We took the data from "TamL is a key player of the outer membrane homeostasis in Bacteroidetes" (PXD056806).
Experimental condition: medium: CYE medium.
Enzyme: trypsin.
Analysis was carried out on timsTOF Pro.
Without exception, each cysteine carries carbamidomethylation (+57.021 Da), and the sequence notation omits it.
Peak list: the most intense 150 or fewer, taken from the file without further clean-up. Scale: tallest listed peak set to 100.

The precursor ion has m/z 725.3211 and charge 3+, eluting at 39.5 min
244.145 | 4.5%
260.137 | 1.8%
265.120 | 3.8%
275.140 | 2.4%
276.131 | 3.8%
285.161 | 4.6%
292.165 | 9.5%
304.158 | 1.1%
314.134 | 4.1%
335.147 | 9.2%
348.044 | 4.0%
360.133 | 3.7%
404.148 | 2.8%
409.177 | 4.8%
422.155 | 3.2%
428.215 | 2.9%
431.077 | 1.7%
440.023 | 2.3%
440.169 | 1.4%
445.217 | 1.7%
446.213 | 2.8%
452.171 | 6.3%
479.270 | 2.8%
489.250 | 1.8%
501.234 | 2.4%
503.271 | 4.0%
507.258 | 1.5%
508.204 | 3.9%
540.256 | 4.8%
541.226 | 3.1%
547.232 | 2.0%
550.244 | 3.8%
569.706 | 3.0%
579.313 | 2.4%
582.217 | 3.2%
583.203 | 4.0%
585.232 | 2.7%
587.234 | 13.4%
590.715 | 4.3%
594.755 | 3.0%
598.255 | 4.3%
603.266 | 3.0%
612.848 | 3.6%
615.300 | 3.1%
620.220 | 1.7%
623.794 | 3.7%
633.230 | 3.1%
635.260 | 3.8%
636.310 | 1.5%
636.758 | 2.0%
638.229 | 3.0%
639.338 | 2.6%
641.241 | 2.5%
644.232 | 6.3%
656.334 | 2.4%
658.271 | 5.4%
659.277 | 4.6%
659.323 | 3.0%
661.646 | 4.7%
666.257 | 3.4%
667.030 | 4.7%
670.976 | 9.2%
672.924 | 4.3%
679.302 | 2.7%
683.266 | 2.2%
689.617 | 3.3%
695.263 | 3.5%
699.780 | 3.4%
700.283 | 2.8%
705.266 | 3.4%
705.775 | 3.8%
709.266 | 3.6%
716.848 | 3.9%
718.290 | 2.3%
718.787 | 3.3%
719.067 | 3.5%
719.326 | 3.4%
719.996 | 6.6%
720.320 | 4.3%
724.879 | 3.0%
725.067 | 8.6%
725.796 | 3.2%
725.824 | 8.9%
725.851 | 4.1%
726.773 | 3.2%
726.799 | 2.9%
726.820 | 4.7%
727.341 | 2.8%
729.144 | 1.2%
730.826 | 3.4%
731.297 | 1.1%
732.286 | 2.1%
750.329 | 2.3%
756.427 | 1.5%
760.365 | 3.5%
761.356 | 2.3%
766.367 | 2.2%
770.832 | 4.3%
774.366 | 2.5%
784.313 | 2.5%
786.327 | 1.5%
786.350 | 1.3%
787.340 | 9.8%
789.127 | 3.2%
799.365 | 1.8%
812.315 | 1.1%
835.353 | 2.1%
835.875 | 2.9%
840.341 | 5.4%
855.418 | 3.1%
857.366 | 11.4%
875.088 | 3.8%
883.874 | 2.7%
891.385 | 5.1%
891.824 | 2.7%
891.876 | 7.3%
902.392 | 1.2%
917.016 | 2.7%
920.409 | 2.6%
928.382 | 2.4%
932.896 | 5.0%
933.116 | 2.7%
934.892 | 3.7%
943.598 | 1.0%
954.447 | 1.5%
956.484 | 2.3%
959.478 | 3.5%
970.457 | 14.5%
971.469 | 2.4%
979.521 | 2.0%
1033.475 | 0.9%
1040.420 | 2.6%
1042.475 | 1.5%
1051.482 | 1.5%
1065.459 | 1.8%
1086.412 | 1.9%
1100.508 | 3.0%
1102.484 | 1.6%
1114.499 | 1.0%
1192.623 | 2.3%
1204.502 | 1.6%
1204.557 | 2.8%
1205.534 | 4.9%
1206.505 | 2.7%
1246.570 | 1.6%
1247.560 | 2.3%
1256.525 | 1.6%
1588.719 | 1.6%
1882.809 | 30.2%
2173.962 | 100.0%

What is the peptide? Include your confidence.
YKTNEYEFEIAQAHDCR
Chance of being right: 99%

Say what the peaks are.
275.140	b2-NH3+
292.165	b2+
335.147	y2+
422.155	internal EYE
489.250	b4-H2O+
507.258	b4+
508.204	internal TNEY
550.244	y9++
587.234	y4+
623.794	y10++
636.310	b5+
641.241	y5-NH3+
658.271	y5+
659.277	y5+ isotope
679.302	y11-H2O++
719.326	precursor-H2O+++
750.329	b12-NH3++
786.327	y6+
799.365	b6+
840.341	y7-NH3+
857.366	y7+
891.385	y14++
920.409	b15++
932.896	y15-H2O++
970.457	y8+
971.469	y8+ isotope
1204.502	b9+
1246.570	y10+
1882.809	y15+
2173.962	precursor+

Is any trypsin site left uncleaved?
1 missed: after K2.